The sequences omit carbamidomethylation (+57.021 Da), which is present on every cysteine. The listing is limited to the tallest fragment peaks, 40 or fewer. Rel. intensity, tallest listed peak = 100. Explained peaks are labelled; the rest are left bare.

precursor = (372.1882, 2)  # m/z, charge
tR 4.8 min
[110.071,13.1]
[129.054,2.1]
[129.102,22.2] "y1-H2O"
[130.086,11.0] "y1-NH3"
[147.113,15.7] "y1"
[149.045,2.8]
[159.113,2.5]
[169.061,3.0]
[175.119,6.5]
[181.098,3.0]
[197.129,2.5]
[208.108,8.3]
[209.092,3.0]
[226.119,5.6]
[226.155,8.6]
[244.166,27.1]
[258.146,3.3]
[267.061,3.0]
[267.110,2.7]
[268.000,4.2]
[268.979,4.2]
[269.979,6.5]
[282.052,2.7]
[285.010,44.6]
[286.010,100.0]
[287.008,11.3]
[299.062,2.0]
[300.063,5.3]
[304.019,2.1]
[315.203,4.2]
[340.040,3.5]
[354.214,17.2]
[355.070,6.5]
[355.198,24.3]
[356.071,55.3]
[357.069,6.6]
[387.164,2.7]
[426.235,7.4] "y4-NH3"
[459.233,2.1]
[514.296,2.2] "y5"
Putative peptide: NDAPQAK
Confidence: probable, 90%
Formula: C30H50N10O12
Backbone bonds with an ion: 2 of 6
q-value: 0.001
Source protein: Zinc finger CCHC domain-containing protein 9 (ZCCHC9, Q8N567)
Precursor neutral mass: 742.362 Da
Residues the ladder does not order: N1-D2, A3-A6

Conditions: Sample origin: Homo sapiens. Experimental condition: strain: HEK293T; material: cells; genotype: overexpression of Flag-tagged Amuc_2172; treatment: bait: Flag-Amuc_2172; extract: anti-Flag immunoprecipitation. The protease here was trypsin. Tandem mass spectra were obtained on Orbitrap Fusion Lumos by means of HCD fragmentation.